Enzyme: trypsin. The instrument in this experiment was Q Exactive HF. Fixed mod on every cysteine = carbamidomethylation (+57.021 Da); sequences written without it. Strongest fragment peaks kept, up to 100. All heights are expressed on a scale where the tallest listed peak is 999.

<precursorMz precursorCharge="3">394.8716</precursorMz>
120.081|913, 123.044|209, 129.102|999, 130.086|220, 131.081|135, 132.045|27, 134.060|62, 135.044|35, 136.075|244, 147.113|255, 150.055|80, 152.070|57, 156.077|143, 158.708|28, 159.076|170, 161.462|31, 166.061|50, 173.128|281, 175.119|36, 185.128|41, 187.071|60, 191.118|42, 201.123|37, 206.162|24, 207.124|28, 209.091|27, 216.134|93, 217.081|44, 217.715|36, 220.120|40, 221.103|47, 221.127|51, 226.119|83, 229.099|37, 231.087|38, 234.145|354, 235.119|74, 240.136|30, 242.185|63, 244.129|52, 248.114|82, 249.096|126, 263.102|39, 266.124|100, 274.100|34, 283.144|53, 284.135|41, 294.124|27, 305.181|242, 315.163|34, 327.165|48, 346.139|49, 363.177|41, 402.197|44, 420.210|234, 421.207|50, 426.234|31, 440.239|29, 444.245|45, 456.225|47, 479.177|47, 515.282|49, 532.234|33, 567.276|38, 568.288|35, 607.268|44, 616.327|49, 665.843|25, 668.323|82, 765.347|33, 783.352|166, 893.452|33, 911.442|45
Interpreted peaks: y1 (147.11); y2 (234.15); y3 (305.18); y4 (420.21); y5 (567.28); y6 (668.32); y7 (783.35); y8 (911.44); y8++ (456.23); b2 (159.08); b5 (515.28); b6 (616.33); y1-H2O (129.10); y1-NH3 (130.09); y2-H2O (216.13); y4-H2O (402.20); y7-H2O (765.35); a2 (131.08); internal SL-CO (173.13); internal DA (187.07); internal SL (201.12); internal DT (217.08); internal LK (242.19); internal KD (244.13); internal FD (263.10); internal SLKD (444.25); internal DTFD (479.18); immonium F (120.08)
Sequences that fit: {"ASLKDTFDASK": "near certain, 99%"}
PTMs: none
Theoretical neutral mass: 1181.5928 Da
Mass error: +0.1 ppm
Share of listed intensity explained: 66%
Bond coverage: 9 of 10
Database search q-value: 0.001
Peptide ends: one end was not made by the enzyme